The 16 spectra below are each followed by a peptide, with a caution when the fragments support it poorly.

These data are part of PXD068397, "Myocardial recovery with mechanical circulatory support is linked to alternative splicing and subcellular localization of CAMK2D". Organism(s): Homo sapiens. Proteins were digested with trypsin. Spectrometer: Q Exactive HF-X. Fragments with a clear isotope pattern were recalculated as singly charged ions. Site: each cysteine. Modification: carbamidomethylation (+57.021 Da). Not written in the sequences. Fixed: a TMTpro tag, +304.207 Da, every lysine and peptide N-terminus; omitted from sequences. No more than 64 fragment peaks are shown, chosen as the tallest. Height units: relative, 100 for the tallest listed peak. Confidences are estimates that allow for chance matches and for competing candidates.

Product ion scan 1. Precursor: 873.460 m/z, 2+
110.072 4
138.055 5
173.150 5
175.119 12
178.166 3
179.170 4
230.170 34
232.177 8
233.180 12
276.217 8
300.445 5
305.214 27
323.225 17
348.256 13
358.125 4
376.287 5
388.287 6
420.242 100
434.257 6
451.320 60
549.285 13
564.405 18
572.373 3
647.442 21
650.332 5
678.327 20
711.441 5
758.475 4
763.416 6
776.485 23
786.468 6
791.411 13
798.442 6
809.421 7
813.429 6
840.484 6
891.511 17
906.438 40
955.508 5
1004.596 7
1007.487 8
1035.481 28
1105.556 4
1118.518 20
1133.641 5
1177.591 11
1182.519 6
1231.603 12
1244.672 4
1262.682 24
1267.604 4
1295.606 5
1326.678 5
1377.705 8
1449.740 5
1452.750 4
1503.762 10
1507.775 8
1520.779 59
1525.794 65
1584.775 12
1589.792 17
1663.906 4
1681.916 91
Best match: DLEEEDLM[Oxidation]K (confidence 60%); DLEEELDM[Oxidation]K (confidence 10%)
Labelled peaks under the best match:
420.24  b(1)
451.32  y(1)
1035.48  b(6)
305.21  cleaved tag
1262.68  y(8)-CH4SO
647.44  y(3)-CH4SO
891.51  y(5)-CH4SO
791.41  b(4)
1231.60  b(8)-CH4SO
1007.49  a(6)
763.42  a(4)
711.44  y(3)
1326.68  y(8)
955.51  y(5)
1295.61  b(8)
1267.60  a(8)

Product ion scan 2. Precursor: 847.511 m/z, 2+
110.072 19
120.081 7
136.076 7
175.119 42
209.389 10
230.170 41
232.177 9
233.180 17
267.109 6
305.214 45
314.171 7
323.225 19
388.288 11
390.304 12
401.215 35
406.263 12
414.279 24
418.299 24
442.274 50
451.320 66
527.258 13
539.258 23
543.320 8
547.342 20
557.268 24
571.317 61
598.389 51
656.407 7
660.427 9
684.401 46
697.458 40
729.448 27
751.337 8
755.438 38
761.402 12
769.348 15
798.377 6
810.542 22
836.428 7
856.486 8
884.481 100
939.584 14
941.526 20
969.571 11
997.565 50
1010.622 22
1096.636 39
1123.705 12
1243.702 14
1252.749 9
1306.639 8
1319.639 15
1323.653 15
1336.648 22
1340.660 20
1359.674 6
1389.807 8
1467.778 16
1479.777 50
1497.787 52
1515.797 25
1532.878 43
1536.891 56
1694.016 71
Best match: HELAEIVFK (confidence 99%)
Labelled peaks:
884.48  b(5)
1694.02  prec
451.32  y(1)
571.32  b(2)
598.39  y(2)
442.27  b(1)
997.57  b(6)
684.40  b(3)
305.21  cleaved tag
697.46  y(3)
1096.64  b(7)
755.44  b(4)
414.28  a(1)
810.54  y(4)
1010.62  y(6)
110.07  Imm-H
939.58  y(5)
1243.70  b(8)
1123.71  y(7)
969.57  a(6)
1252.75  y(8)
856.49  a(5)
543.32  a(2)
656.41  a(3)
314.17  internal ELA
120.08  Imm-F

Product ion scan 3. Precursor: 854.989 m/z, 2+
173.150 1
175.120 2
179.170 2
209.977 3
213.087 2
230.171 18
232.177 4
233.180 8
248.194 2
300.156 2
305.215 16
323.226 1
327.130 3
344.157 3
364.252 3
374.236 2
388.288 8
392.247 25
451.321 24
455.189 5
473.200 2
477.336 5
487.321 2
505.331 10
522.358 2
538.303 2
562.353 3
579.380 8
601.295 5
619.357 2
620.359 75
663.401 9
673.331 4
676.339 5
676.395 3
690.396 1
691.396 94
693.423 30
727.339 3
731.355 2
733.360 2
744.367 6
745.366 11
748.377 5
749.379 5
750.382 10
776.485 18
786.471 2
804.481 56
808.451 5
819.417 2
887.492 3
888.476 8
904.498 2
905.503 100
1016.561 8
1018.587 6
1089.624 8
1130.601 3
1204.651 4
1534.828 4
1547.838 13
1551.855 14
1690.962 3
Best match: SIDAIPDNQK (confidence 99%)
Labelled peaks:
905.50  y(5)
691.40  b(4)
620.36  b(3)
804.48  b(5)
693.42  y(3)
392.25  b(1)
451.32  y(1)
776.49  a(5)
305.22  cleaved tag
505.33  b(2)
663.40  a(4)
579.38  y(2)
888.48  y(5)-NH3
1016.56  b(7)
1089.62  y(7)
1018.59  y(6)
477.34  a(2)
455.19  internal PDNQ
808.45  y(4)
1204.65  y(8)
887.49  y(5)-H2O
562.35  y(2)-NH3
327.13  internal PDN
364.25  a(1)
1130.60  b(8)
676.40  y(3)-NH3
786.47  b(5)-H2O
487.32  b(2)-H2O
213.09  internal PD
300.16  internal IDA

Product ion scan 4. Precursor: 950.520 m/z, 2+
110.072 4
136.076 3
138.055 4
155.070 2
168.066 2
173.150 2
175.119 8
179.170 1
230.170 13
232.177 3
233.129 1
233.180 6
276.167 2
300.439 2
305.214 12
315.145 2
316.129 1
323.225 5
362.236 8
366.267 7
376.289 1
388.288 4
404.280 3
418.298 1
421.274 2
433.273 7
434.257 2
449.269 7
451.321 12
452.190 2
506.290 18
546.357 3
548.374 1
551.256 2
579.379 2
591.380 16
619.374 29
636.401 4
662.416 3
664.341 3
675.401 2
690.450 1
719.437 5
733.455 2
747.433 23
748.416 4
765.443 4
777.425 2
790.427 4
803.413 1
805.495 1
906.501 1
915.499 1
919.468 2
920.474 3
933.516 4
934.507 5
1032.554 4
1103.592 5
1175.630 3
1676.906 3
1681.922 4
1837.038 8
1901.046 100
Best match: QLEDELAAM[Oxidation]QK (confidence 90%)
Labelled peaks:
451.32  y(1)
305.21  cleaved tag
433.27  b(1)
1103.59  b(7)
790.43  b(4)
1032.55  b(6)
546.36  b(2)
662.42  y(3)-CH4SO
733.46  y(4)-CH4SO
675.40  b(3)
579.38  y(2)
919.47  b(5)

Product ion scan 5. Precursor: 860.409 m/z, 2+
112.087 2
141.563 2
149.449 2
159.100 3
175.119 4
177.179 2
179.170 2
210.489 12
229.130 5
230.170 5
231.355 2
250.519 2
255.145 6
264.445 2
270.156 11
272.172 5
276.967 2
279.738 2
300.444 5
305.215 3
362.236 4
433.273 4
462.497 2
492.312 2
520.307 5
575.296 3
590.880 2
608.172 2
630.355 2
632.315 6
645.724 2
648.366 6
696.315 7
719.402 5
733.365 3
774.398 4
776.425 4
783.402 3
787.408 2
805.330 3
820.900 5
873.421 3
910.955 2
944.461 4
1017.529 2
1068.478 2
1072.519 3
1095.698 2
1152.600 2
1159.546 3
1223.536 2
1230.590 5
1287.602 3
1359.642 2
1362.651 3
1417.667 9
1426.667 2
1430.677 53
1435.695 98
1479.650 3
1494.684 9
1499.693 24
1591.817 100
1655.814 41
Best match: GASQAGM[Oxidation]TGYGM[Oxidation]PR (confidence 90%)
Labelled peaks:
696.32  y(6)
255.15  y(2)-NH3
632.32  y(6)-CH4SO
648.37  b(4)
272.17  y(2)
719.40  b(5)
520.31  b(3)
362.24  b(1)
433.27  b(2)
776.43  b(6)
175.12  y(1)
305.22  cleaved tag
575.30  y(5)-CH4SO
733.37  y(7)-CH4SO
112.09  Imm-R-NH3
492.31  a(3)
630.36  b(4)-H2O
1017.53  b(9)-CH4SO

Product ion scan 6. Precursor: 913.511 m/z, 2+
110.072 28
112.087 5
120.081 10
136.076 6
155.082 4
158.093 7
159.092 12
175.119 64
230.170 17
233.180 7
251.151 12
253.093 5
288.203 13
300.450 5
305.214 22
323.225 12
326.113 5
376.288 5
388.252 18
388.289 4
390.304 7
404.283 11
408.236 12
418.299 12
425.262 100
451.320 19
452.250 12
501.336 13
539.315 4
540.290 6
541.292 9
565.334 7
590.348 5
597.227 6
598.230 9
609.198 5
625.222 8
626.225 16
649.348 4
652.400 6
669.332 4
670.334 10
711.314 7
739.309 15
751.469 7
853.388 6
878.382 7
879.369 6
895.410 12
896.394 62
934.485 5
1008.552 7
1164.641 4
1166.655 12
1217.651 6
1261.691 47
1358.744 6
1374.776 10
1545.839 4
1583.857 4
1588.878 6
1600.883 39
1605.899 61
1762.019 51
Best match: M[Oxidation]LPGVGVFGTSLTAR (confidence 90%)
Labelled peaks:
175.12  y(1)
1261.69  y(13)
305.21  cleaved tag
501.34  b(2)-CH4SO
452.25  b(1)
1374.78  y(14)
120.08  Imm-F
1008.55  y(10)
158.09  y(1)-NH3
565.33  b(2)
112.09  Imm-R-NH3
1164.64  y(12)

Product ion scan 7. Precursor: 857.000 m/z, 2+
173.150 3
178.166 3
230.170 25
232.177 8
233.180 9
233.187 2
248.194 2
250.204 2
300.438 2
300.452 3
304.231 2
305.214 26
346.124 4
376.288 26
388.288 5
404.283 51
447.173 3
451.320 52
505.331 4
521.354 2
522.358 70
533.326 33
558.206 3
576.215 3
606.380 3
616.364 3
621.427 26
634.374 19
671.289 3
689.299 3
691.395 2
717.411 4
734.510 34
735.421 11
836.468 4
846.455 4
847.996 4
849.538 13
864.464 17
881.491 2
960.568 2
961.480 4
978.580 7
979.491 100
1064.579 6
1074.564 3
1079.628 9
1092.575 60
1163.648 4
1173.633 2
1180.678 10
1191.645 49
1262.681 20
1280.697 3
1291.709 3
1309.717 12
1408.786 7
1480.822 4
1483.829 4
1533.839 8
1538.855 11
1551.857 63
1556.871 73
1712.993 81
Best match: VETTEDLVAK (confidence 99%)
Labelled peaks:
979.49  b(6)
1712.99  prec
522.36  y(2)
1092.58  b(7)
451.32  y(1)
404.28  b(1)
1191.65  b(8)
734.51  y(4)
533.33  b(2)
621.43  y(3)
305.21  cleaved tag
376.29  a(1)
1262.68  b(9)
634.37  b(3)
864.46  b(5)
849.54  y(5)
1309.72  y(9)
735.42  b(4)
1180.68  y(8)
1079.63  y(7)
978.58  y(6)
1064.58  a(7)
1163.65  y(8)-NH3
961.48  b(6)-H2O
717.41  b(4)-H2O
836.47  a(5)
848.00  prec-H2O++
346.12  internal TED
505.33  a(2)
846.46  b(5)-H2O
606.38  a(3)
447.17  internal TTED
616.36  b(3)-H2O
1291.71  y(9)-H2O
1074.56  b(7)-H2O
1173.63  b(8)-H2O
960.57  y(6)-H2O

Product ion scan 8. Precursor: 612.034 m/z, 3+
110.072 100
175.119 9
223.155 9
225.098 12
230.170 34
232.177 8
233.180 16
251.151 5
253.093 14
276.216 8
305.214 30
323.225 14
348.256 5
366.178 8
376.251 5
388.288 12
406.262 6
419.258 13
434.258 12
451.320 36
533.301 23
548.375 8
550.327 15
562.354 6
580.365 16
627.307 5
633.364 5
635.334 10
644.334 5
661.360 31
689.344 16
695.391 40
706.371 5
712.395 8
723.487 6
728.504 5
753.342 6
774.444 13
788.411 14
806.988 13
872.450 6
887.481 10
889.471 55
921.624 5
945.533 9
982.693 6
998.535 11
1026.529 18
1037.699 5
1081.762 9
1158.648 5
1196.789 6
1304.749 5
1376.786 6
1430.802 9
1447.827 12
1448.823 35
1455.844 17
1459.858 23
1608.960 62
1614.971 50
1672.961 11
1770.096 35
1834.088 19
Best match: EGM[Oxidation]DVVKK (confidence 90%)
Labelled peaks:
451.32  y(1)
305.21  cleaved tag
1834.09  prec
689.34  b(4)-CH4SO
788.41  b(5)-CH4SO
434.26  b(1)
887.48  b(6)-CH4SO
1081.76  y(4)
753.34  b(4)
1196.79  y(5)
982.69  y(3)
406.26  a(1)

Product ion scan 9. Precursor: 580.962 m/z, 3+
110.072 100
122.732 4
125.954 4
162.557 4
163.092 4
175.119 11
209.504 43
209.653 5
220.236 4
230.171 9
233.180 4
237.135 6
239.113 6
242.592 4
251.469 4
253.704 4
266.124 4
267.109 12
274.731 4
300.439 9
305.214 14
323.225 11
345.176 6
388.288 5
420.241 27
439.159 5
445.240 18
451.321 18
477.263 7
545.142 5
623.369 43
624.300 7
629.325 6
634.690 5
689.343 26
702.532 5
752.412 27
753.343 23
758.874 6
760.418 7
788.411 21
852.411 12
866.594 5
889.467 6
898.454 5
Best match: DGM[Oxidation]EVHEGDK (confidence 99%)
Labelled peaks:
110.07  Imm-H
623.37  y(3)
752.41  y(4)
420.24  b(1)
689.34  b(4)-CH4SO
753.34  b(4)
788.41  b(5)-CH4SO
451.32  y(1)
445.24  y(5)++
305.21  cleaved tag
267.11  internal HE
852.41  b(5)
624.30  b(3)
477.26  b(2)
237.14  internal VH
889.47  y(5)
239.11  internal HE-CO
439.16  internal HEGD

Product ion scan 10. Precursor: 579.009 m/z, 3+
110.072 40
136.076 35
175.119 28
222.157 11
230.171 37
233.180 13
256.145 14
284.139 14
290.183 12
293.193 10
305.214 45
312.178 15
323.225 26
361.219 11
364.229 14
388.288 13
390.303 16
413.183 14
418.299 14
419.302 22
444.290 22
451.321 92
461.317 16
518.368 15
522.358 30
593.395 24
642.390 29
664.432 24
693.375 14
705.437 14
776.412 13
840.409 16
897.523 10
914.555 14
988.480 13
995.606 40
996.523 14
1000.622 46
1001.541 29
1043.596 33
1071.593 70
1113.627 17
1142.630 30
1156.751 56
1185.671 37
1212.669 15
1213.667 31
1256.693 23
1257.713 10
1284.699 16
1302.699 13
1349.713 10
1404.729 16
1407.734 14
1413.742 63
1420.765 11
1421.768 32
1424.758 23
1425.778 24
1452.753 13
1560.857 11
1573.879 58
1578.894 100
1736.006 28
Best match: RPTPWEAAAK (confidence 99%)
Labelled peaks:
451.32  y(1)
1071.59  b(6)
305.21  cleaved tag
1185.67  a(8)
1043.60  a(6)
1213.67  b(8)
522.36  y(2)
1142.63  b(7)
642.39  b(3)-NH3
593.40  y(3)
664.43  y(4)
1256.69  y(9)-H2O
461.32  b(1)
1284.70  b(9)
413.18  internal PWE

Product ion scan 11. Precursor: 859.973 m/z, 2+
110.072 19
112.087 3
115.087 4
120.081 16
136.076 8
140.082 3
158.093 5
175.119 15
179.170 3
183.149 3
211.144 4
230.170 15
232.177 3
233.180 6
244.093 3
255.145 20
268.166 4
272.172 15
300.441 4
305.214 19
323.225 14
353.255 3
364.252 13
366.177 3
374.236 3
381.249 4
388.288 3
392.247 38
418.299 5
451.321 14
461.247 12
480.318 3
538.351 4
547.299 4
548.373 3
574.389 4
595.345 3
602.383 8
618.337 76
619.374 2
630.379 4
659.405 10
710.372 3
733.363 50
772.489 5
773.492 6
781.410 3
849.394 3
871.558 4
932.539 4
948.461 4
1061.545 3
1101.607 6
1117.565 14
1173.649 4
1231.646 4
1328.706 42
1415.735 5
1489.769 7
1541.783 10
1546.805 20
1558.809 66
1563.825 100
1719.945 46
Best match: SPLGLVDDAFQPR (confidence 99%)
Labelled peaks:
618.34  y(5)
733.36  y(6)
392.25  b(1)
255.15  y(2)-NH3
305.21  cleaved tag
120.08  Imm-F
175.12  y(1)
272.17  y(2)
1117.57  y(10)
364.25  a(1)
659.41  b(4)
602.38  b(3)
1101.61  b(8)
158.09  y(1)-NH3
772.49  b(5)
547.30  y(4)
268.17  internal PLG
574.39  a(3)
381.25  internal PLGL
871.56  b(6)
112.09  Imm-R-NH3
480.32  internal PLGLV
595.35  internal PLGLVD

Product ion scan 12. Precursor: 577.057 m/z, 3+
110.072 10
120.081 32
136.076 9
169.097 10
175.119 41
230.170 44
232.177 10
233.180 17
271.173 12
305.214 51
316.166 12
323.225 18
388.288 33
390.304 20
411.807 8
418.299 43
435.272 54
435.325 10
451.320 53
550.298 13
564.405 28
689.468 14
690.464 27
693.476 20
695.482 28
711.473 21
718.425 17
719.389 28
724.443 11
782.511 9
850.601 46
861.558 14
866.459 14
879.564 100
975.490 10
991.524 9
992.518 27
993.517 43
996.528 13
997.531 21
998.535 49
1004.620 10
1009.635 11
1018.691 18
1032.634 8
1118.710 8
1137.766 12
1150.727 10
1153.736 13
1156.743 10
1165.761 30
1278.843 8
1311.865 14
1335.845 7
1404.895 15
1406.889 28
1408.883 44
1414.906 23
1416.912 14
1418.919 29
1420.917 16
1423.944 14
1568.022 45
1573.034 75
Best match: LKPAFIK (confidence 90%)
Labelled peaks:
879.56  y(5)
451.32  y(1)
305.21  cleaved tag
850.60  b(2)
418.30  b(1)
120.08  Imm-F
1165.76  b(5)
564.41  y(2)
711.47  y(3)
390.30  a(1)
1018.69  b(4)
1311.87  y(6)
1137.77  a(5)
316.17  internal PAF
782.51  y(4)
1278.84  b(6)

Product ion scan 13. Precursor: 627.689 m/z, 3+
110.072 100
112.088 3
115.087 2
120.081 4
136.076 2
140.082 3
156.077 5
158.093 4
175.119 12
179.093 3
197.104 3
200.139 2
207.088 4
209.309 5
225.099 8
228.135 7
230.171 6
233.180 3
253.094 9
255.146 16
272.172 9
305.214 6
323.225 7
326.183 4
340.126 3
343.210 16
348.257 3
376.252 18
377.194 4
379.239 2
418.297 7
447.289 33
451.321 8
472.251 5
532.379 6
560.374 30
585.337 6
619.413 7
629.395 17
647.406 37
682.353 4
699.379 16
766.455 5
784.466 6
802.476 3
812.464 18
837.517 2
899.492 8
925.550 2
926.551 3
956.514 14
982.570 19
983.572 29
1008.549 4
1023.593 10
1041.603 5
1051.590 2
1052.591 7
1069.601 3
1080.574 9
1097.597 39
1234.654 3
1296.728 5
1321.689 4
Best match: AALSHDGILNLEAPR (confidence 99%)
Labelled peaks:
110.07  Imm-H
1097.60  y(10)
647.41  b(4)
447.29  b(2)
560.37  b(3)
982.57  y(9)
812.46  y(7)
376.25  b(1)
629.40  b(4)-H2O
343.21  y(3)
255.15  y(2)-NH3
699.38  y(6)
956.51  b(7)
175.12  y(1)
1080.57  y(10)-NH3
253.09  internal HD
272.17  y(2)
225.10  internal SH
899.49  b(6)
228.14  internal LN
619.41  a(4)
784.47  b(5)
585.34  y(5)
532.38  a(3)
305.21  cleaved tag
1041.60  a(8)
766.46  b(5)-H2O
1296.73  b(10)
472.25  y(4)
326.18  y(3)-NH3
682.35  y(6)-NH3
207.09  internal SH-H2O
1321.69  y(12)
158.09  y(1)-NH3
1069.60  b(8)
1234.65  y(11)
197.10  internal SH-CO
348.26  a(1)
112.09  Imm-R-NH3
340.13  internal SHD
926.55  y(8) isotope
200.14  internal LN-CO
1051.59  b(8)-H2O
925.55  y(8)

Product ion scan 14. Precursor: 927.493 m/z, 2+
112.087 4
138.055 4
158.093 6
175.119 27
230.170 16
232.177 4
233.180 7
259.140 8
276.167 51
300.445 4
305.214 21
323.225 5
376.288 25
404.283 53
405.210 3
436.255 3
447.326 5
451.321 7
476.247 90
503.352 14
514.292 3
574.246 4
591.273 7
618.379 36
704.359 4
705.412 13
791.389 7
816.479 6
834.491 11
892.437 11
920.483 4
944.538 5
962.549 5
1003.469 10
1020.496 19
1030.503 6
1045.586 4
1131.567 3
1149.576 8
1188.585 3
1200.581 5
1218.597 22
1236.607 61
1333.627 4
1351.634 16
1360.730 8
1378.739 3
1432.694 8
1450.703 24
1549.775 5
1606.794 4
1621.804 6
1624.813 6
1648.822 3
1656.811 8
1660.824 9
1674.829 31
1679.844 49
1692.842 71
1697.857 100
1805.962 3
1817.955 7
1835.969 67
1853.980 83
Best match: VVDDLNPM[Oxidation]LNFTR (confidence 90%)
Labelled peaks:
1853.98  prec
1236.61  y(10)
404.28  b(1)
276.17  y(2)
618.38  b(3)
175.12  y(1)
376.29  a(1)
1450.70  y(12)
1218.60  y(10)-H2O
305.21  cleaved tag
1351.63  y(11)
503.35  b(2)
259.14  y(2)-NH3
1432.69  y(12)-H2O
158.09  y(1)-NH3
1333.63  y(11)-H2O
112.09  Imm-R-NH3

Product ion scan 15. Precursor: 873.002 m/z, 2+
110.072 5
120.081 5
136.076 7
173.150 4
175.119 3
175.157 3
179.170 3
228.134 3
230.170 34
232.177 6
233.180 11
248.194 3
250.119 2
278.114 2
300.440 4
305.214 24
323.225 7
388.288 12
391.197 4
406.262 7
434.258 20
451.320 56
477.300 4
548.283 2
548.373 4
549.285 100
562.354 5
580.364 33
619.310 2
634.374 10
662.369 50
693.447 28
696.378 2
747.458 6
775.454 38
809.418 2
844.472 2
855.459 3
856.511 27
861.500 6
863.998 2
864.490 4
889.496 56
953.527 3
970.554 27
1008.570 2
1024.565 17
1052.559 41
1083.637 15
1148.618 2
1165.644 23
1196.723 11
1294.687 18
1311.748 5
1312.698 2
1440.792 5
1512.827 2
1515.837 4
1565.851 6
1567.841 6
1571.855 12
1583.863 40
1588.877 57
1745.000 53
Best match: EDILNYLEK (confidence 99%)
Labelled peaks:
549.29  b(2)
451.32  y(1)
889.50  b(5)
1745.00  prec
662.37  b(3)
1052.56  b(6)
775.45  b(4)
580.36  y(2)
693.45  y(3)
970.55  y(5)
856.51  y(4)
305.21  cleaved tag
1165.64  b(7)
434.26  b(1)
1294.69  b(8)
1024.57  a(6)
1083.64  y(6)
1196.72  y(7)
634.37  a(3)
136.08  Imm-Y
406.26  a(1)
861.50  a(5)
747.46  a(4)
1311.75  y(8)
562.35  y(2)-H2O
864.49  prec-NH3++
391.20  internal LNY
953.53  y(5)-NH3
228.13  internal LN
278.11  internal NY
1148.62  b(7)-NH3
864.00  prec-H2O++
250.12  internal NY-CO

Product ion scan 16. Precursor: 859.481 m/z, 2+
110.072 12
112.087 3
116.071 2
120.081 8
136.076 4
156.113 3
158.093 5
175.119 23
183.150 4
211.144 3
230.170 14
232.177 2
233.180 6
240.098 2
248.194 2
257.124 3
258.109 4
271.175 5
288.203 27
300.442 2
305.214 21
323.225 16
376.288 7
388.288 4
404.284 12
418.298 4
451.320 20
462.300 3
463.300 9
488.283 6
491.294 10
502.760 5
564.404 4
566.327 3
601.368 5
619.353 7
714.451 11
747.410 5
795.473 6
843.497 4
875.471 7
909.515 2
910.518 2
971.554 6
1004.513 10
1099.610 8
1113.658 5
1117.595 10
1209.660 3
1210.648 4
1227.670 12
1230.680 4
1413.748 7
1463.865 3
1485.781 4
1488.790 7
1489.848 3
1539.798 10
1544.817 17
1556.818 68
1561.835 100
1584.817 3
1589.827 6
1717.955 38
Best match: WQQQELIAELR (confidence 99%)
Labelled peaks:
1717.96  prec
288.20  y(2)
175.12  y(1)
305.21  cleaved tag
1227.67  y(10)
714.45  y(6)
1004.51  b(5)
491.29  b(1)
1117.60  b(6)
463.30  a(1)
1099.61  y(9)
619.35  b(2)
875.47  b(4)
971.55  y(8)
488.28  y(4)
747.41  b(3)
271.18  y(2)-NH3
158.09  y(1)-NH3
601.37  y(5)
1210.65  y(10)-NH3
843.50  y(7)
1230.68  b(7)
112.09  Imm-R-NH3
1209.66  y(10)-H2O